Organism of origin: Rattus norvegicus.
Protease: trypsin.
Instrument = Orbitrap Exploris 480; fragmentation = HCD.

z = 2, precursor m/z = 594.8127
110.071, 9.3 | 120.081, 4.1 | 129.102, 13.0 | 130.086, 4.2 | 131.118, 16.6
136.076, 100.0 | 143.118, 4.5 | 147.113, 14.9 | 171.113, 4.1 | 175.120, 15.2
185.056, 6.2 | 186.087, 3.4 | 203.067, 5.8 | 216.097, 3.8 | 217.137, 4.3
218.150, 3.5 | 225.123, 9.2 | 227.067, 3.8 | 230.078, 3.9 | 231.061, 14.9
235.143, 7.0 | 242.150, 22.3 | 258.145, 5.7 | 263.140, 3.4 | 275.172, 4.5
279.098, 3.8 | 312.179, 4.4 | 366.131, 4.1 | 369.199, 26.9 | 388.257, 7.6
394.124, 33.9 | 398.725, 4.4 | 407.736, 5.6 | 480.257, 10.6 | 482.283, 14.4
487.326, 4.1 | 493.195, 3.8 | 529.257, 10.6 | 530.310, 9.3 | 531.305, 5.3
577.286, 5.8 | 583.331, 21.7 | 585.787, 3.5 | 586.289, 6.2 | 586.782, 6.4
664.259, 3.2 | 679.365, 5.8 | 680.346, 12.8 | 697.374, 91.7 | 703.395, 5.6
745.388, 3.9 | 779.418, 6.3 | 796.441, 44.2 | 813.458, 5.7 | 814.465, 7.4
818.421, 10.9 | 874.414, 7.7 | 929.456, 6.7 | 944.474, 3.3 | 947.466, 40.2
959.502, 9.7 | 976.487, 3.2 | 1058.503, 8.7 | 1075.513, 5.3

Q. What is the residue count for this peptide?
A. Number of residues: 10.

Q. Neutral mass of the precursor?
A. Neutral mass: 1187.611 Da; formula: (m/z − 1.00728) × 2.

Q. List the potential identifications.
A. LQEDSEVLQK
Confidence: near certain
Not ruled out: none close

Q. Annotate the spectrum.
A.
- 129.102: y1-H2O+
- 130.086: y1-NH3+
- 147.113: y1+
- 225.123: b2-NH3+
- 242.150: b2+
- 258.145: y2-NH3+
- 275.172: y2+
- 388.257: y3+
- 487.326: y4+
- 529.257: y9-H2O++
- 586.289: precursor-NH3++
- 703.395: y6+
- 818.421: y7+
- 929.456: y8-H2O+
- 947.466: y8+
- 1058.503: y9-NH3+
- 1075.513: y9+

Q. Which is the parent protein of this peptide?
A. Queuine tRNA-ribosyltransferase accessory subunit 2 (Qtrt2, A0A1W2Q6P4), residues 178 to 187 (not unique: other genes encoding it, 1).

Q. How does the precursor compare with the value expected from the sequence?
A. We calculate m/z 594.8090, so the error is +6.3 ppm.